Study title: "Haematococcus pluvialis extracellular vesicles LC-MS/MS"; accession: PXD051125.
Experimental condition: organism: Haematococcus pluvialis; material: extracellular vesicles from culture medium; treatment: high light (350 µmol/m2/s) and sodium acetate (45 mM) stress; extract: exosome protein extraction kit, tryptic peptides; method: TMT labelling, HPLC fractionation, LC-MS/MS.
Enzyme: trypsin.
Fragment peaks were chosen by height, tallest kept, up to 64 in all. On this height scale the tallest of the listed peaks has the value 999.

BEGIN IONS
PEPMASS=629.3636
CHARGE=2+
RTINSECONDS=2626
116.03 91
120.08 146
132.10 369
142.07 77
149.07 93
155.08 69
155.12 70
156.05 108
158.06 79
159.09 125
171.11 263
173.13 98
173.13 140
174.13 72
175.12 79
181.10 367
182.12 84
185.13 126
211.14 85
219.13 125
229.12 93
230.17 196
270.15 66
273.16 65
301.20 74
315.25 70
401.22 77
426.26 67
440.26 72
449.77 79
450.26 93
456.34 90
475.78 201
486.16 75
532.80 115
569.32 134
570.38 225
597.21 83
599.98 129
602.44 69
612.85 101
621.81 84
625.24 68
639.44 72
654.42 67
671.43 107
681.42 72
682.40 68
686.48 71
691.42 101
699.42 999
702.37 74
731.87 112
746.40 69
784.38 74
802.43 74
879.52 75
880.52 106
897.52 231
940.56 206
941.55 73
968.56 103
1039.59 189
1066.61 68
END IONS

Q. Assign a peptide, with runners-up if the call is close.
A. [+229.1629]-IINEPTAASL
Probability correct: 0.99

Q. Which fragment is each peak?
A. y1 (132.10); y2 (219.13); b2 (456.34); b3 (570.38); b4 (699.42); b6 (897.52); b7 (968.56); b8 (1039.59); y8-H2O (784.38); b4-H2O (681.42); b4-NH3 (682.40); b6-H2O (879.52); a4 (671.43); a7 (940.56)

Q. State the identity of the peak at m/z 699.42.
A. The peak at m/z 699.42 is the ion b4, which here means the first 4 residues (IINE), charge 1+.

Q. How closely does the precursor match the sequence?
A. The calculated value is m/z 629.3662, and the resulting error is -4.2 ppm.

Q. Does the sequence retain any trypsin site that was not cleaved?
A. The peptide contains none.